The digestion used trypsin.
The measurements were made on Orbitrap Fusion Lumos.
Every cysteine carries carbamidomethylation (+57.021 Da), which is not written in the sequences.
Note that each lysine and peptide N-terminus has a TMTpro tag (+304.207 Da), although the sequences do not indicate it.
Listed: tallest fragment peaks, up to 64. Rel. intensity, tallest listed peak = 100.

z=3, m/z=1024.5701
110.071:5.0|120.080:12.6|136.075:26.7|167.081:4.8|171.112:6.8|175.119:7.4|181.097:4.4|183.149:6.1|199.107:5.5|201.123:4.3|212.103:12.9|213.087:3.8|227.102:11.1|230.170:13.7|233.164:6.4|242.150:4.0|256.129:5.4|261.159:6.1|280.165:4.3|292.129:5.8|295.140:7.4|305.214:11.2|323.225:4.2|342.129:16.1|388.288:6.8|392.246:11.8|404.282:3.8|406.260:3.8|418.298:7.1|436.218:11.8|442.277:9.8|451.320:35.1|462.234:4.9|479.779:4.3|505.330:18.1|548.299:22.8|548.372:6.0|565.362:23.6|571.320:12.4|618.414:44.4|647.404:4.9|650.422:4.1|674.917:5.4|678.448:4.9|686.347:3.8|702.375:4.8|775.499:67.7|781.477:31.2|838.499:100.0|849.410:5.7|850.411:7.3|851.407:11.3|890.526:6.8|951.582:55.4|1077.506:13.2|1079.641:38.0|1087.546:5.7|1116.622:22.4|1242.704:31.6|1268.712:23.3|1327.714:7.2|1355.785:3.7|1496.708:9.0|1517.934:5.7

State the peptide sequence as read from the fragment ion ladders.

The 3+ precursor at m/z 1024.5701 corresponds to a neutral mass of 3070.688 Da.

For the y series, read from the C-terminus and start from water plus a proton (19.018):
y1 451.320: +432.302 = K(+304.21)
y2 565.362: +114.042 = N
y3 678.448: +113.086 = L/I
y4 775.499: +97.051 = P
y5 890.526: +115.027 = D
y7 1116.622: +226.096 = maybe E + P; order not shown
y9 1327.714: +211.092 = maybe N + P; order not shown
Step from the final y ion to the whole peptide (MH+): 1743.98 = an unresolved gap

b ladder, read from the N-terminal end, beginning with a proton (1.007):
b1 392.246: +391.239 = S with the terminal +304.21
b2 505.330: +113.084 = L/I
b3 618.414: +113.084 = L/I
b4 781.477: +163.063 = Y
b5 838.499: +57.022 = G
b6 951.582: +113.083 = L/I
b7 1079.641: +128.059 = Q
b8 1242.704: +163.063 = Y
b9 1355.785: +113.081 = L/I

From b 1355.785, y 1327.714 and the neutral mass: 389.20 = an unresolved gap

Partial sequence: SLLYGLQYL[gap 389.20][gap 211.092][gap 226.096]DPLNK. L stands for leucine or isoleucine, which have the same mass.

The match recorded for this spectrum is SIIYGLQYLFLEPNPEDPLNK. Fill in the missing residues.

FLE accounts for the 389.20 gap (calc. 389.195).
PN accounts for the 211.092 gap (calc. 211.096).
PE accounts for the 226.096 gap (calc. 226.095).
The peptide's calculated mass is 3070.688 Da.

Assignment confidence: very strong, 99%
Explained peaks: 120.08 is imm F, 136.08 is imm Y, 171.11 is GL internal, 199.11 is EP-CO internal, 212.10 is PN internal, 213.09 is DP internal, 227.10 is EP internal, 233.16 is LF-CO internal, 242.15 is LQ internal, 261.16 is LF internal, 292.13 is QY internal, 305.21 is cleaved tag, 342.13 is PED internal, 392.25 is b1, 451.32 is y1, 462.23 is YGLQ internal, 505.33 is b2, 565.36 is y2, 618.41 is b3, 678.45 is y3, 775.50 is y4, 781.48 is b4, 838.50 is b5, 890.53 is y5, 951.58 is b6, 1079.64 is b7, 1116.62 is y7, 1242.70 is b8, 1327.71 is y9, 1355.79 is b9